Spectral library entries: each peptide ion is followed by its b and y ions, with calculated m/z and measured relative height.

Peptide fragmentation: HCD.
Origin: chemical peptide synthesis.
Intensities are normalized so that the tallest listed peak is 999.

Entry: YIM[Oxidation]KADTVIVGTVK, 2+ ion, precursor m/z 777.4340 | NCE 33
147.113 [385] y(1)
246.181 [288] y(2)
277.155 [599] b(2)
347.229 [165] y(3)
404.250 [631] y(4)
424.190 [464] b(3)
469.736 [53] b(8)++
503.319 [572] y(5)
526.278 [64] b(9)++
552.285 [77] b(4)
565.843 [233] y(11)++
575.812 [20] b(10)++
604.323 [27] b(11)++
616.403 [303] y(6)
623.322 [104] b(5)
639.360 [527] y(12)++
695.902 [128] y(13)++
715.471 [158] y(7)
738.349 [78] b(6)
816.519 [270] y(8)
839.397 [59] b(7)
931.546 [581] y(9)
938.465 [215] b(8)
1002.583 [999] y(10)
1051.549 [144] b(9)
1130.678 [552] y(11)
1277.713 [151] y(12)
1308.687 [30] b(12)

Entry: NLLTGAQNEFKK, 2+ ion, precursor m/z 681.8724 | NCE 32
147.113 [540] y(1)
228.134 [999] b(2)
275.208 [148] y(2)
341.218 [457] b(3)
422.276 [161] y(3)
511.767 [268] y(9)++
568.309 [305] y(10)++
665.362 [105] y(5)
864.457 [155] y(7)
921.479 [450] y(8)
1022.527 [972] y(9)
1135.611 [549] y(10)

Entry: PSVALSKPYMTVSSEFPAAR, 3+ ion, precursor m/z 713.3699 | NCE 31
175.119 [101] y(1)
185.092 [440] b(2)
207.627 [53] y(4)++
246.156 [18] y(2)
281.161 [20] y(5)++
284.160 [288] b(3)
317.193 [34] y(3)
355.198 [348] b(4)
414.246 [477] y(4)
432.714 [11] y(8)++
468.282 [168] b(5)
472.266 [17] b(9)++
537.786 [10] b(10)++
555.314 [112] b(6)
561.314 [429] y(5)
588.310 [50] b(11)++
637.844 [17] b(12)++
681.360 [40] b(13)++
683.409 [75] b(7)
690.357 [229] y(6)
728.350 [65] y(13)++
777.389 [399] y(7)
789.398 [27] b(15)++
792.398 [80] y(14)++
835.914 [84] y(15)++
864.421 [999] y(8)
892.456 [103] y(16)++
927.975 [153] y(17)++
943.525 [27] b(9)
963.489 [230] y(9)
977.509 [103] y(18)++
1021.025 [112] y(19)++
1064.537 [212] y(10)
1074.565 [42] b(10)
1175.613 [75] b(11)
1195.578 [67] y(11)
1274.681 [18] b(12)
1358.641 [32] y(12)
1455.694 [325] y(13)